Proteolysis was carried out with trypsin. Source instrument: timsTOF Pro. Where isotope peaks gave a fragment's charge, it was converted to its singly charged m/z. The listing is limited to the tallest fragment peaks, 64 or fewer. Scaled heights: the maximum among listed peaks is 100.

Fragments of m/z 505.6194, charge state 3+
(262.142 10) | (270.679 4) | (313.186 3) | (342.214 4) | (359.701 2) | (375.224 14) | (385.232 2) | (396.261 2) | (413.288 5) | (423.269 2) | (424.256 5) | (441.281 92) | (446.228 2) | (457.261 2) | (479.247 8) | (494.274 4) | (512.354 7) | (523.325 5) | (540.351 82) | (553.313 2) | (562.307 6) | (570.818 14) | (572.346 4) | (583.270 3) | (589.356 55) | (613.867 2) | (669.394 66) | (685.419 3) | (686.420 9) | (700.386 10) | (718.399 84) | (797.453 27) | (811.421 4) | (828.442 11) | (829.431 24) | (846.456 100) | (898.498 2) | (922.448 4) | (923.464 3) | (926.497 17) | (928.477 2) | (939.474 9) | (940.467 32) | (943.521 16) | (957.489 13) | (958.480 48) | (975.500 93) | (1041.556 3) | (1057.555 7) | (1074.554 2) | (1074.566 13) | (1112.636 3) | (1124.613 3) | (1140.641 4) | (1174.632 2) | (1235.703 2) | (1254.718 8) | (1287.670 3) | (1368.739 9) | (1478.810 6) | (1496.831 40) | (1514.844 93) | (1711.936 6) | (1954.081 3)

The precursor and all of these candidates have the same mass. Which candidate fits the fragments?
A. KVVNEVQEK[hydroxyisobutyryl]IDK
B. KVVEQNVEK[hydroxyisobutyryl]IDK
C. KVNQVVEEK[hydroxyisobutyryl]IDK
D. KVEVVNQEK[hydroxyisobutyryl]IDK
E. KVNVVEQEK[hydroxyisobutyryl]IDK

(E)
Matching the b and y ions to the spectrum gives 15 for A, 11 for B, 12 for C, 13 for D and 18 for E.

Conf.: 0.90
Peak identities:
y2 262.142
b5 2+ 270.679
VNV internal 313.186
b3 342.214
y5 2+ 359.701
y3 375.224
a4 413.288
b4-H2O 423.269
b4-NH3 424.256
b4 441.281
y7-H2O 2+ 479.247
a5 512.354
b5-NH3 523.325
b5 540.351
b9-NH3 2+ 562.307
b9 2+ 570.818
y4 589.356
b6 669.394
y5-H2O 700.386
y5 718.399
b7 797.453
y6-H2O 828.442
y6-NH3 829.431
y6 846.456
a8 898.498
b8 926.497
y7-H2O 957.489
y7-NH3 958.480
y7 975.500
y8 1074.566
b10-H2O 1235.703
y10 1287.670
b11 1368.739
parent 1514.844